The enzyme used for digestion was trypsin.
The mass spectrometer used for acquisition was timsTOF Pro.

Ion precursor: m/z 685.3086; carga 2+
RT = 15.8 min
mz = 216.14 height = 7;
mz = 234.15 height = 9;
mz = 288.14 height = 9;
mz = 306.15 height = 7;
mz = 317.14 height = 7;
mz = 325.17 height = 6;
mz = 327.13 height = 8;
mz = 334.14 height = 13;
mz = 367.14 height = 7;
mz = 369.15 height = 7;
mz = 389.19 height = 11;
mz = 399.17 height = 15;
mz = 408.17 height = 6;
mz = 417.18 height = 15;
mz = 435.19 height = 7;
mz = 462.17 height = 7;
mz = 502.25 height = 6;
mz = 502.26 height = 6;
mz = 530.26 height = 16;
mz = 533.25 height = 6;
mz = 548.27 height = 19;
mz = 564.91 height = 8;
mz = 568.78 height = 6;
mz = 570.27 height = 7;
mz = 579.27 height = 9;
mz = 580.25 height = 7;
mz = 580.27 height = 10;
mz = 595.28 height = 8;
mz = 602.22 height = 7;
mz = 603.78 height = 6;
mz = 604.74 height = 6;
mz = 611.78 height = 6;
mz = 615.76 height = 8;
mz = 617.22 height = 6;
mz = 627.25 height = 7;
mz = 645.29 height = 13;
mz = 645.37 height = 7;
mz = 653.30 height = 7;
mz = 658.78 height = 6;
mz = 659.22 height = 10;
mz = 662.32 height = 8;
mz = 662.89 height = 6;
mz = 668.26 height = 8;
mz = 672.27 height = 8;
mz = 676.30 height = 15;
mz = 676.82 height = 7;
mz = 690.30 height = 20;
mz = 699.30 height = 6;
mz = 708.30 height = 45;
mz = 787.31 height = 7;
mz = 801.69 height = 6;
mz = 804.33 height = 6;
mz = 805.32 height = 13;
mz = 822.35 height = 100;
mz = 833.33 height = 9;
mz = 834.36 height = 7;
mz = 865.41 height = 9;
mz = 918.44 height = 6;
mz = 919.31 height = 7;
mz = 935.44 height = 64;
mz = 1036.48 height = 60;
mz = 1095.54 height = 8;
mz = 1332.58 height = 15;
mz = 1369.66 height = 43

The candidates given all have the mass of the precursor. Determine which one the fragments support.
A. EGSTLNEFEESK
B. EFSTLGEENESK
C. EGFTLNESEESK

The peptide is EGFTLNESEESK (C). Counting the matched b and y ions gives 1 for A, 1 for B and 10 for C.

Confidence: confident, 99%
Peak identities:
y2: 234.15
y5: 579.27
y6: 708.30
y7: 822.35
y8: 935.44
y9: 1036.48
b3: 334.14
b4: 435.19
b5: 548.27
b6: 662.32
y2-H2O: 216.14
y6-H2O: 690.30
y7-H2O: 804.33
y7-NH3: 805.32
y11-H2O++: 611.78
b4-H2O: 417.18
b5-H2O: 530.26
b6-NH3: 645.29
a3: 306.15
prec-H2O++: 676.30